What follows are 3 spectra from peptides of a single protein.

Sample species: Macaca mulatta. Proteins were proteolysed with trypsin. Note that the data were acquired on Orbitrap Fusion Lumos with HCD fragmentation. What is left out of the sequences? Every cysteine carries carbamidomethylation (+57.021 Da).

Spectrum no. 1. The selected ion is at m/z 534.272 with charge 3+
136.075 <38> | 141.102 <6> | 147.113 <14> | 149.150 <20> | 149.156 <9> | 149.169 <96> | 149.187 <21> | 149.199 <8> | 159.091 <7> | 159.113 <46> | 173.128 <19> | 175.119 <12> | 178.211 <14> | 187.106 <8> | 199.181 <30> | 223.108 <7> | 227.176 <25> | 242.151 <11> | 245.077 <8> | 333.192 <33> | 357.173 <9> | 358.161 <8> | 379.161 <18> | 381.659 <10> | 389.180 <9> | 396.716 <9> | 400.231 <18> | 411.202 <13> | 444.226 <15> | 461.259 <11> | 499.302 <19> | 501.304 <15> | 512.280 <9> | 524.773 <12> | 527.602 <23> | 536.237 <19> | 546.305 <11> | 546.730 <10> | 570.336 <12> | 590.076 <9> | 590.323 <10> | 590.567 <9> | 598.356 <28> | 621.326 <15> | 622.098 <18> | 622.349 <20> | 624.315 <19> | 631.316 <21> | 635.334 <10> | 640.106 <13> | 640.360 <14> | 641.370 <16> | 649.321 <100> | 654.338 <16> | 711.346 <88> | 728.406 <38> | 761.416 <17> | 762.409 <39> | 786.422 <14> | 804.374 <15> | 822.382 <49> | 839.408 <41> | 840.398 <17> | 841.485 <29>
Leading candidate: KYN(deam)ELLQSYQWK
Reliability: good
Also possible: nothing close
Fragment annotation:
147.113 y1
333.192 y2
461.259 y3
624.315 y4
711.346 y5
839.408 y6
536.237 b4
649.321 b5
762.409 b6
444.226 y3-NH3
822.382 y6-NH3
411.202 y6-H2O++
524.773 y8-NH3++
389.180 b3-H2O
631.316 b5-H2O
621.326 a5
358.161 N(deam)EL internal
379.161 QSY internal
136.075 imm(Y)
159.091 imm(W)

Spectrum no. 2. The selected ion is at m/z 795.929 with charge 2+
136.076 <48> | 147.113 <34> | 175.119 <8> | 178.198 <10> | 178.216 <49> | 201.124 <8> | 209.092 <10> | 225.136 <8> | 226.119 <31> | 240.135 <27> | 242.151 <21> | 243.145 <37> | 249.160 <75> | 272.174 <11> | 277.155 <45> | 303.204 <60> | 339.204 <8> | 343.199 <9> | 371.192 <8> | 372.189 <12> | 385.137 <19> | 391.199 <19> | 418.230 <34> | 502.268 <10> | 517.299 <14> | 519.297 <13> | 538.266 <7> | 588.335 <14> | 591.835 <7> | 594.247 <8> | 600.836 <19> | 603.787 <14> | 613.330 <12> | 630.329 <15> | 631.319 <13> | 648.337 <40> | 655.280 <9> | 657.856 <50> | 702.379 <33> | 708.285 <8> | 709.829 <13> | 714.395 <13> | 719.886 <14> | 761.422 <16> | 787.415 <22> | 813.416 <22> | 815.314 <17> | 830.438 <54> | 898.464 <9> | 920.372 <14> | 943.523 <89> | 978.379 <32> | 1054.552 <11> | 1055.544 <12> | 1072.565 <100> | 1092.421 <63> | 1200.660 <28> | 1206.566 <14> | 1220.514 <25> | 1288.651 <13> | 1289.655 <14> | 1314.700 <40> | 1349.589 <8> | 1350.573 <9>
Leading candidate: YLNKEIQNAVN(deam)GVK
Reliability: firm
Also possible: nothing close
Fragment annotation:
147.113 y1
303.204 y3
418.230 y4
517.299 y5
588.335 y6
702.379 y7
830.438 y8
943.523 y9
1072.565 y10
1200.660 y11
600.836 y11++
1314.700 y12
657.856 y12++
714.395 y13++
277.155 b2
391.199 b3
519.297 b4
648.337 b5
761.422 b6
502.268 b8++
1288.651 b11
813.416 y8-NH3
1054.552 y10-H2O
1055.544 y10-NH3
630.329 b5-H2O
249.160 a2
787.415 precursor-NH3++
242.151 IQ internal
243.145 NK internal
371.192 EIQ internal
372.189 NKE internal
136.076 imm(Y)
1289.655 b11 iso1

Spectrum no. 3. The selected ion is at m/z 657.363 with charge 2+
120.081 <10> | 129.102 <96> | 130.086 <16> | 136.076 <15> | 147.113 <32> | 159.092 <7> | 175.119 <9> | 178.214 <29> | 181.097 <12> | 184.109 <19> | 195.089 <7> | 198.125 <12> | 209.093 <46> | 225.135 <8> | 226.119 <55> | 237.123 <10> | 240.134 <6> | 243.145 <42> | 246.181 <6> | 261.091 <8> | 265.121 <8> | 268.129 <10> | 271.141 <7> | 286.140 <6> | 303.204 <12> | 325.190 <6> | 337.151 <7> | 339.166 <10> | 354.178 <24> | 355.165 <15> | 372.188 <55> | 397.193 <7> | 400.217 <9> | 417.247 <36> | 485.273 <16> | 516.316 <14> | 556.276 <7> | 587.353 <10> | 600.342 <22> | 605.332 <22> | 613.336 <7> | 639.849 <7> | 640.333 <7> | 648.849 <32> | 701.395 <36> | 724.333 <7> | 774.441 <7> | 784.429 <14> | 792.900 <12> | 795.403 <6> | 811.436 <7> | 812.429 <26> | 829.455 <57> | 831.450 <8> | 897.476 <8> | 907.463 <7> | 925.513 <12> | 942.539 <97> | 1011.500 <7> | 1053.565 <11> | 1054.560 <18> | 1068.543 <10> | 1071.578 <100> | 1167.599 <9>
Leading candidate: NKEIQNAVNGVK
Reliability: firm
Also possible: nothing close
Fragment annotation:
147.113 y1
246.181 y2
303.204 y3
417.247 y4
516.316 y5
587.353 y6
701.395 y7
829.455 y8
942.539 y9
1071.578 y10
600.342 y11++
243.145 b2
372.188 b3
485.273 b4
613.336 b5
897.476 b8
1068.543 b10
129.102 y1-H2O
130.086 y1-NH3
400.217 y4-NH3
812.429 y8-NH3
925.513 y9-NH3
1053.565 y10-H2O
1054.560 y10-NH3
225.135 b2-H2O
226.119 b2-NH3
354.178 b3-H2O
355.165 b3-NH3
648.849 precursor-NH3++
271.141 VNG internal

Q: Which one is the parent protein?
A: Clusterin (CLU, A0A5F7ZJ02).

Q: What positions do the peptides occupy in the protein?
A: YLNKEIQNAVNGVK (81-94), NKEIQNAVNGVK (83-94), KYNELLQSYQWK (380-391).

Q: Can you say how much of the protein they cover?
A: Coverage by residue: 26 of 489 (5%).